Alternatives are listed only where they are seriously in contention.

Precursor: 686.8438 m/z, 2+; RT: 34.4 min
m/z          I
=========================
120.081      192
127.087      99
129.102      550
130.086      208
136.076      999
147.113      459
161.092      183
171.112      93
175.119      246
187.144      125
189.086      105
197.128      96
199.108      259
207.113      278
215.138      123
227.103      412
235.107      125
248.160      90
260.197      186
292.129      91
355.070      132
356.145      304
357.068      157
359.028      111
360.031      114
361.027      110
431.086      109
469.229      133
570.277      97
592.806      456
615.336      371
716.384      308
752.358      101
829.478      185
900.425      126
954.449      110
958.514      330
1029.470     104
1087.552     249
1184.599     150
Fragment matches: 147.113 -> y1 +K, 260.197 -> y2 +I, 615.336 -> y5 +PEE, 716.384 -> y6 +T, 958.514 -> y8 +EL, 1087.552 -> y9 +E, 1184.599 -> y10 +P, 592.806 -> y10(2+), 189.086 -> b2 +TS, 129.102 -> y1-H2O, 130.086 -> y1-NH3, 161.092 -> a2, 356.145 -> internal PEE, 469.229 -> internal PEEL, 570.277 -> internal PEELT
Sequence: TSPEELTPEEIK
Estimated confidence: very strong
Chemical formula: C59H97N13O24
Theoretical neutral mass: 1371.6769 Da
Precursor error: -2.8 ppm
Matched intensity: 47%
Backbone bonds with an ion: 7 of 11
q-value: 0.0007
Measured neutral mass: 1371.673 Da

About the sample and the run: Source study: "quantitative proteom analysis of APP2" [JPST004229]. The sample was sourced from Arabidopsis thaliana. The peptides come from proteins digested with trypsin. The measurements used Orbitrap Exploris 480 as the mass spectrometer and HCD for fragmentation.